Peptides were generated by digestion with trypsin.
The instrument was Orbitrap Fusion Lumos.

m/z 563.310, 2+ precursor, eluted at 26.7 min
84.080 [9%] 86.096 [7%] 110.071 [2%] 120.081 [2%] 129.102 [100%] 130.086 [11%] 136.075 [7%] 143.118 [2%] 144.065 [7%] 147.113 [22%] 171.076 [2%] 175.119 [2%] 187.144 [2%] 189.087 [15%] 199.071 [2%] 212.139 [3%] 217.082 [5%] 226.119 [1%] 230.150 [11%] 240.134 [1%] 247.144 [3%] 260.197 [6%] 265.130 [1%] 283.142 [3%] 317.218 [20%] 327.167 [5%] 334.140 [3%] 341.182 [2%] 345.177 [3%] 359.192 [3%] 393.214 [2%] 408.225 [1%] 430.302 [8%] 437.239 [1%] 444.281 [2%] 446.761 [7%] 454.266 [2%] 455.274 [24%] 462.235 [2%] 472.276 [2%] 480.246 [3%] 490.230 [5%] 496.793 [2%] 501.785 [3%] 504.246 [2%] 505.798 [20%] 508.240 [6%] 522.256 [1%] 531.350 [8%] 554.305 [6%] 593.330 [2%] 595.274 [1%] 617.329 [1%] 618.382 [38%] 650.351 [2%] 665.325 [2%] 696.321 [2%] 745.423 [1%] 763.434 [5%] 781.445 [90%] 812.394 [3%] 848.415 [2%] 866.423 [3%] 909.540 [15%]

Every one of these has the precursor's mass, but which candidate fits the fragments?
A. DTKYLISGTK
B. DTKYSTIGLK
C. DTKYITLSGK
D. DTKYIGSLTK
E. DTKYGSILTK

Select B (DTKYSTIGLK). Matched b and y ions: 9 for A, 16 for B, 9 for C, 9 for D and 9 for E.

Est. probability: 0.99
Peak labels:
147.113 → y1
260.197 → y2
317.218 → y3
430.302 → y4
531.350 → y5
618.382 → y6
781.445 → y7
909.540 → y8
455.274 → y8²⁺
505.798 → y9²⁺
217.082 → b2
345.177 → b3
508.240 → b4
595.274 → b5
696.321 → b6
866.423 → b8
129.102 → y1-H2O
130.086 → y1-NH3
763.434 → y7-H2O
446.761 → y8-NH3²⁺
496.793 → y9-H2O²⁺
199.071 → b2-H2O
327.167 → b3-H2O
490.230 → b4-H2O
848.415 → b8-H2O
189.087 → a2
480.246 → a4
554.305 → precursor-H2O²⁺
212.139 → TK-H2O internal
230.150 → TK internal
359.192 → STIG internal
393.214 → TKY internal
84.080 → immonium K-NH3
86.096 → immonium L/I
136.075 → immonium Y